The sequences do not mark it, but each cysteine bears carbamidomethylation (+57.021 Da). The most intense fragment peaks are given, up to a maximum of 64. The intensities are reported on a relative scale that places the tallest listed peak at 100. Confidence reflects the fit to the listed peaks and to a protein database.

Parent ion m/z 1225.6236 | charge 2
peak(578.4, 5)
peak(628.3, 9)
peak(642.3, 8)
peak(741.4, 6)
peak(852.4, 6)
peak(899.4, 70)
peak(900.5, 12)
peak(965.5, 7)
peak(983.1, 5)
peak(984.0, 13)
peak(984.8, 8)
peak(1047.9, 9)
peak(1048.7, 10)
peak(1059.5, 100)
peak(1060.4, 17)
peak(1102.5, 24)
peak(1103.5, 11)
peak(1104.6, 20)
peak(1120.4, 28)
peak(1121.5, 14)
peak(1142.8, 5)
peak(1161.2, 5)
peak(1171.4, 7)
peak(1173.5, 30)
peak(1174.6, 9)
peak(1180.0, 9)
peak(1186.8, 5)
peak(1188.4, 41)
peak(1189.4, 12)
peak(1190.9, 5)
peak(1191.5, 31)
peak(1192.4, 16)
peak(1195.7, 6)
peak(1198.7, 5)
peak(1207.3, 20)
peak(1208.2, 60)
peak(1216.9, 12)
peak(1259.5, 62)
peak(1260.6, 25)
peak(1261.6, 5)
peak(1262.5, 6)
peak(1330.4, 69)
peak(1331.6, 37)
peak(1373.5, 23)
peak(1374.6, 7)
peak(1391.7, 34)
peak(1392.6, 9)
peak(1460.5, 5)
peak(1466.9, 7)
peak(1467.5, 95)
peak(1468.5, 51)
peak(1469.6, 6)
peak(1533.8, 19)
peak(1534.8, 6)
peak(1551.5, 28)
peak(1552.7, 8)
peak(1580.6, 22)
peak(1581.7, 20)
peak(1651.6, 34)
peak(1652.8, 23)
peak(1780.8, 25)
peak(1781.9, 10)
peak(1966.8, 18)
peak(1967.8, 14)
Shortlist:
1. EILKWEALHAAECPCGPSLIR - confident, 99%
Modifications: only the fixed ones; Formula: C108H172N30O31S2; Mass error: +3.3 ppm; Intensity explained: 81%; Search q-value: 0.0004; Protein match: Holocytochrome c-type synthase (HCCS, P53701); Residues: 164-184; Protein's organism: Homo sapiens; Precursor neutral mass: 2449.233 Da; Order not fixed by the main ion series: P14-R21
Ions assigned: 899.4 y8+, 1059.5 y9+, 1188.4 y10+, 1259.5 y11+, 1330.4 y12+, 1467.5 y13+, 1580.6 y14+, 1651.6 y15+, 1780.8 y16+, 1966.8 y17+, 984.0 y17++, 1047.9 y18++, 1104.6 y19++, 1161.2 y20++, 1120.4 b9+, 1191.5 b10+, 1262.5 b11+, 1391.7 b12+, 1551.5 b13+, 1171.4 y10-NH3+, 852.4 b7-H2O+, 965.5 b8-H2O+, 1102.5 b9-H2O+, 1173.5 b10-H2O+, 1373.5 b12-H2O+, 900.5 y8+ isotope, 1060.4 y9+ isotope, 1121.5 b9+ isotope, 1174.6 b10-H2O+ isotope, 1189.4 y10+ isotope, 1192.4 b10+ isotope, 1260.6 y11+ isotope, 1331.6 y12+ isotope, 1392.6 b12+ isotope, 1468.5 y13+ isotope, 1581.7 y14+ isotope, 1652.8 y15+ isotope, 1781.9 y16+ isotope, 1967.8 y17+ isotope

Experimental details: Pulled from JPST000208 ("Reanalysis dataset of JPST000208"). Source organism: Homo sapiens. Sample conditions: material: cultured cells; health: colorectal cancer; mixed cell lines: SW480 (non-metastatic) and SW620 (metastatic). Digestion was done with trypsin. MS/MS acquired on LTQ Orbitrap Velos. MS2 resolution: low (0.5 m/z tolerance).